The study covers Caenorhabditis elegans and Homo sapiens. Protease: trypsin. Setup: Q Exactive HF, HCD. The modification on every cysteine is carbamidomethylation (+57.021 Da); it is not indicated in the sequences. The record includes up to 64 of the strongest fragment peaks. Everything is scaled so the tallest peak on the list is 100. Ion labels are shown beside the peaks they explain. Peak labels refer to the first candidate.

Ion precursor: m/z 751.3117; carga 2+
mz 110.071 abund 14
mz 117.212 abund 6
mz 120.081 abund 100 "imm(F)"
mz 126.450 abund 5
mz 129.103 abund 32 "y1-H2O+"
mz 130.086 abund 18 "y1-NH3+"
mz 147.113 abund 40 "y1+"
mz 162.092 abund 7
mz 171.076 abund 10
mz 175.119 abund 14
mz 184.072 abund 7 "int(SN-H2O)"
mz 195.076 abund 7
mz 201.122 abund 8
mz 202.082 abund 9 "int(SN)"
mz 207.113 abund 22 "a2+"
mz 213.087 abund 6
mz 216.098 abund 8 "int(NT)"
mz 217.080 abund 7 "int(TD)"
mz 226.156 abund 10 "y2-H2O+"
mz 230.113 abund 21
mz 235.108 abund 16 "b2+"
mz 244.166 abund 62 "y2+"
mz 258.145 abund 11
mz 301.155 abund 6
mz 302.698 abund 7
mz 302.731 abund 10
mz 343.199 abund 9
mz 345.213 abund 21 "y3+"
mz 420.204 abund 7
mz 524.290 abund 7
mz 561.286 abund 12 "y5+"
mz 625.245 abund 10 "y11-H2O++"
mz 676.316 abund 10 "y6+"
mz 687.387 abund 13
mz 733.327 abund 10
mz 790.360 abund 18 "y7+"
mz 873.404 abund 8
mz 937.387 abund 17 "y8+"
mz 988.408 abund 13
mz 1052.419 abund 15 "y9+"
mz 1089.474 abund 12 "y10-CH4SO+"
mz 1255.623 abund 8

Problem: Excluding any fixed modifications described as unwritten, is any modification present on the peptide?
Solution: Yes (oxidation on M6).

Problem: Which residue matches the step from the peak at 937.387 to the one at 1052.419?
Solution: The gap amounts to 115.032; the matching residue is aspartate (D) at residue mass 115.027.

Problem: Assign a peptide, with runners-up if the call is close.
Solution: FSNTDM[Oxidation]NDSETPK
How sure: very high, 99%

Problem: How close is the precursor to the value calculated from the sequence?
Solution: With a calculated m/z of 751.3092, the error comes to +3.3 ppm.

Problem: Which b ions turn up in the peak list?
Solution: b2.

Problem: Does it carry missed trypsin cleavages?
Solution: No missed cleavages.

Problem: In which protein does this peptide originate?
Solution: Condensin complex subunit 1 (dpy-28, Q9U2M1, Caenorhabditis elegans), residues 1324 to 1336.